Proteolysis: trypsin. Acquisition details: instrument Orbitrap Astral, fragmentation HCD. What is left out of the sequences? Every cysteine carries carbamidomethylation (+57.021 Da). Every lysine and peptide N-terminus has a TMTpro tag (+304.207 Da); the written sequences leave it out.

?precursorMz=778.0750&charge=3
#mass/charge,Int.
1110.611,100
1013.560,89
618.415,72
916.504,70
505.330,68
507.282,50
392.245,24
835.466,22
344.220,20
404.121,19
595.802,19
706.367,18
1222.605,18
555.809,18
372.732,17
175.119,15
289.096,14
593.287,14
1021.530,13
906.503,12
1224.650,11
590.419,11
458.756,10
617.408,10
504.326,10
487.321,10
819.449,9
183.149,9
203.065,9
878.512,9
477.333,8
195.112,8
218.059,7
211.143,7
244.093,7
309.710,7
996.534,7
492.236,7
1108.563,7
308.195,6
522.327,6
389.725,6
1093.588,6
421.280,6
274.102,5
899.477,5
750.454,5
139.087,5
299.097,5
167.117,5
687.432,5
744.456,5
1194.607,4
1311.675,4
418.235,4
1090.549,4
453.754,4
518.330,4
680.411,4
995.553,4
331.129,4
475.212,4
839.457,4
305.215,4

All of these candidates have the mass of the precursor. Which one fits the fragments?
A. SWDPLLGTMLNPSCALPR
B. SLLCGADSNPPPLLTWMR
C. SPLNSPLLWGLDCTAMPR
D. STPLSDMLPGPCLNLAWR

B, namely SLLCGADSNPPPLLTWMR. For the b and y ions, the match counts are 2 for A, 21 for B, 2 for C and 2 for D.

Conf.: 99%
Annotation: 167.117 = int. PP-CO, 175.119 = y1, 183.149 = int. PL-CO, 195.112 = int. PP, 203.065 = int. DS, 211.143 = int. PL, 218.059 = int. CG, 244.093 = int. GAD, 274.102 = int. ADS, 289.096 = int. CGA, 305.215 = intact tag, 308.195 = int. PPL, 392.245 = b1, 404.121 = int. CGAD, 421.280 = int. PPLL, 458.756 = y7^2, 475.212 = y3-NH3, 477.333 = a2, 487.321 = b2-H2O, 492.236 = y3, 505.330 = b2, 507.282 = y8^2, 518.330 = int. PPPLL, 522.327 = int. PPLLT, 555.809 = y9^2, 590.419 = a3, 593.287 = y4, 618.415 = b3, 706.367 = y5, 819.449 = y6, 835.466 = b5, 878.512 = a6, 899.477 = y7-NH3, 906.503 = b6, 916.504 = y7, 995.553 = y8-H2O, 996.534 = y8-NH3, 1013.560 = y8, 1021.530 = b7, 1090.549 = b8-H2O, 1093.588 = y9-NH3, 1108.563 = b8, 1110.611 = y9, 1194.607 = a9, 1222.605 = b9, 1224.650 = y10, 1311.675 = y11